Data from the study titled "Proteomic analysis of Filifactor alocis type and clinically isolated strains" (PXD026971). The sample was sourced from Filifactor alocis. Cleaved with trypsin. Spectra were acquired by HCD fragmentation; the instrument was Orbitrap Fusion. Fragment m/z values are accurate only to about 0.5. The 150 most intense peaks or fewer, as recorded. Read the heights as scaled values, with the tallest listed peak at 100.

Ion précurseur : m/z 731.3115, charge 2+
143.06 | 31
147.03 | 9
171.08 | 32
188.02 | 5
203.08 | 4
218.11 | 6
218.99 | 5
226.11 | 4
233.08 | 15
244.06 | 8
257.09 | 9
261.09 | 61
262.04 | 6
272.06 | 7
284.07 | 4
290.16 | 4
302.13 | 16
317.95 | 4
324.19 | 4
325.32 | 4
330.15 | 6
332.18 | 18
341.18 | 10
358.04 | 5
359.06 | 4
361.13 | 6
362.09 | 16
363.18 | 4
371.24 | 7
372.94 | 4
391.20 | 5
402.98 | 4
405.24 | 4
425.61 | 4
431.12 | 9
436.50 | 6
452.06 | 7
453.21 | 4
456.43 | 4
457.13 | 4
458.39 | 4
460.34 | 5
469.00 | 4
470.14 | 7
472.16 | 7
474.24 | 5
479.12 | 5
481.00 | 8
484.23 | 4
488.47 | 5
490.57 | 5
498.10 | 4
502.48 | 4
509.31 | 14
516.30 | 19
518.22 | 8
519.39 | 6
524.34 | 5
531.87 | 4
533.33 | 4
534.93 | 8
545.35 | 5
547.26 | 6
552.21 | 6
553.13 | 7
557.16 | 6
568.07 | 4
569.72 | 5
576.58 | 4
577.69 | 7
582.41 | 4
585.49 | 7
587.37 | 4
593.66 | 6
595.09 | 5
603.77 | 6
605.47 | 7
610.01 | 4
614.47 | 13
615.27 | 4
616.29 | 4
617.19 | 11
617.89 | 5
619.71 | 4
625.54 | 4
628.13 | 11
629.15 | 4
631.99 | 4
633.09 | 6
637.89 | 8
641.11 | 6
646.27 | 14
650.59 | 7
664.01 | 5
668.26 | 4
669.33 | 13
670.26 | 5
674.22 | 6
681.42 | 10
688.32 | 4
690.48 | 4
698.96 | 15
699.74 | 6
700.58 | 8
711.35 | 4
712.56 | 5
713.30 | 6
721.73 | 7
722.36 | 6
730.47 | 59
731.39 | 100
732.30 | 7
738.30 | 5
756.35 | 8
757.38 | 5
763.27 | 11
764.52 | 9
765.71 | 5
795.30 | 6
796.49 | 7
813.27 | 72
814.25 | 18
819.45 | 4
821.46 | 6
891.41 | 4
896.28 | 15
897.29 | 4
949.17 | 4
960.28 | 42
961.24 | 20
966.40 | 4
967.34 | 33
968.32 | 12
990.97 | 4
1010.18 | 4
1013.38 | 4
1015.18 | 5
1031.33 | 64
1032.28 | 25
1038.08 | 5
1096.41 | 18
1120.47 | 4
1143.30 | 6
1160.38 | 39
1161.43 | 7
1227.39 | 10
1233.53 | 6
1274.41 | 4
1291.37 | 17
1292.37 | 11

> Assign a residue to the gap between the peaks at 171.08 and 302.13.
The separation is 131.05, consistent with methionine (M) at residue mass 131.04.

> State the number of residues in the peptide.
The peptide is 13 residues long.

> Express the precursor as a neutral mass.
(m/z − 1.00728) × 2 = 1460.608 Da.

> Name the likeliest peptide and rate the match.
AVMEAM(ox)GSC(cam)FTNK
ID confidence: secure

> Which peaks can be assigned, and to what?
a2: 143.06
y1: 147.03
b2: 171.08
y2-NH3: 244.06
y2: 261.09
b3-H2O: 284.07
b3: 302.13
y3: 362.09
y3 iso1: 363.18
b4: 431.12
a5: 474.24
b5-H2O: 484.23
y4: 509.31
y9^2: 516.30
y11^2: 646.27
y5: 669.33
y5 iso1: 670.26
y6-H2O: 738.30
y6: 756.35
y6 iso1: 757.38
y7-H2O: 795.30
y7: 813.27
y7 iso1: 814.25
y8: 960.28
y8 iso1: 961.24
y9-H2O: 1013.38
y9: 1031.33
y9 iso1: 1032.28
y10: 1160.38
y10 iso1: 1161.43
y11-NH3: 1274.41
y11: 1291.37
y11 iso1: 1292.37

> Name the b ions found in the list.
b2, b3 and b4.

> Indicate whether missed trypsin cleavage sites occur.
No.

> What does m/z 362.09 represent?
That peak, m/z 362.09, is y3: the last 3 residues (TNK), charge 1+.

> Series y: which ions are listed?
y1, y2, y3, y4, y5, y6, y7, y8, y9, y10 and y11.